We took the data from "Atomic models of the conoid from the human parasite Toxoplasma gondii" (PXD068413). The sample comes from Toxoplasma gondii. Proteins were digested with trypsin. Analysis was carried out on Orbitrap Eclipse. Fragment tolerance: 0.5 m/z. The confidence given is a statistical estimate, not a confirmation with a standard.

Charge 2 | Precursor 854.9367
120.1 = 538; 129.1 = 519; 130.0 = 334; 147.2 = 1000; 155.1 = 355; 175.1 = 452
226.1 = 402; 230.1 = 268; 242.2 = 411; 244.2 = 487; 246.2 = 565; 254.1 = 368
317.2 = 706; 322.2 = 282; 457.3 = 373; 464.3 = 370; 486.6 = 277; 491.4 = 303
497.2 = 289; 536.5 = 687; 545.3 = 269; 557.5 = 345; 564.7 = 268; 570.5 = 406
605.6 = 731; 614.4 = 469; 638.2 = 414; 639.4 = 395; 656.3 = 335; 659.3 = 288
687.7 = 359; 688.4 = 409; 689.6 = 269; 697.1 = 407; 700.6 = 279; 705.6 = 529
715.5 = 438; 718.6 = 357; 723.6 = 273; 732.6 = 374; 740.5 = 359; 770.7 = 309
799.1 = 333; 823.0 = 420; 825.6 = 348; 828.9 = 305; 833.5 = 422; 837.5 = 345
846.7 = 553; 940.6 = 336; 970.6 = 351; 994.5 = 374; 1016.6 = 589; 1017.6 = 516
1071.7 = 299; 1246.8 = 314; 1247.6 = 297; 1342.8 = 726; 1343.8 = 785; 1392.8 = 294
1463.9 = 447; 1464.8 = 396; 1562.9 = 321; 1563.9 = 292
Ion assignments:
y1 +K 147.2
y2 +V 246.2
y4 +FA 464.3
y9 994.5
y12 +ERL 1392.8
y13^2+ +S 740.5
b2 +TQ 230.1
b6 715.5
b9 +PC(cam)V 1071.7
b14 1562.9
y1-18 129.1
y10-18^2+ 545.3
b13-18^2+ 723.6
y3 or b3 317.2
y12^2+ or b12^2+ 697.1
imm(F) 120.1
b14 iso1 1563.9
Assignment: TQSERLPC(cam)VSSFAVK [0.99]
Formula: C73H121N21O24S
Calculated monoisotopic mass: 1707.8614 Da
Precursor error: -1.5 ppm
Share of listed intensity explained: 28%
Bond coverage: 7 of 14
From protein: Uncharacterized protein (TGME49_225690, S8G5U5)
Residues: 1310-1324